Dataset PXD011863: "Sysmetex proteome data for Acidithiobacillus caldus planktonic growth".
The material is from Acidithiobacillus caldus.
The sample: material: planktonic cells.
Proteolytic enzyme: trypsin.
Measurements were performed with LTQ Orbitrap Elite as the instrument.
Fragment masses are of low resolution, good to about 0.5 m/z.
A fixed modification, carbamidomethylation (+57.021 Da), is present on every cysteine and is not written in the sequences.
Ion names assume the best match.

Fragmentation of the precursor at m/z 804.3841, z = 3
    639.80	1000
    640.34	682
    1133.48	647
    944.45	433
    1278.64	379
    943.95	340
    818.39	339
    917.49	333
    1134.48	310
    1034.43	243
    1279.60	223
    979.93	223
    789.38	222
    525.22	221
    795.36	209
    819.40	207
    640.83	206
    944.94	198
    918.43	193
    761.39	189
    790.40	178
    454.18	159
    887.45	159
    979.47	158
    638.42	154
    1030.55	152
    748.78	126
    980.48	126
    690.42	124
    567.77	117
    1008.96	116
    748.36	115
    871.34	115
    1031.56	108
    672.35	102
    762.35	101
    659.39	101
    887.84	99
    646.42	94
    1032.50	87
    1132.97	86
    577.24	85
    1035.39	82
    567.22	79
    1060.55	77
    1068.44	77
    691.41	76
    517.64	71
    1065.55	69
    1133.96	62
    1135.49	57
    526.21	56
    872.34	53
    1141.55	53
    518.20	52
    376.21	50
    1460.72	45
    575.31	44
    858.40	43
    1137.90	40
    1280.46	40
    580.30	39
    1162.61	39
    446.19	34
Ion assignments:
376.21 → y6^2+
454.18 → y3
517.64 → b8^2+
525.22 → y4
526.21 → y4 isotope
567.22 → b9^2+
638.42 → y5
639.80 → y11^2+
659.39 → b5
672.35 → b11^2+
871.34 → b7
872.34 → b7 isotope
887.45 → b15^2+
944.45 → b16^2+
979.93 → b17^2+
1034.43 → b8
1035.39 → b8 isotope
1068.44 → y9
1132.97 → b19^2+
1133.48 → b9
1278.64 → y11
1279.60 → y11 isotope
Assignment: HTYWAPDYVPLDSDILACFK, probability 99%
Precursor mass error: +0.0 ppm; Bonds covered: 10 of 19; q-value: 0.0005; From protein: Ribulose bisphosphate carboxylase large chain (cbbL, A0A1E7YS71); Position in protein: 14-33; Species: Acidithiobacillus caldus; Neutral mass: 2410.130 Da; Stretches of unproven order: H1-A5, P6-D7, P10-L11, D12-D14, C18-F19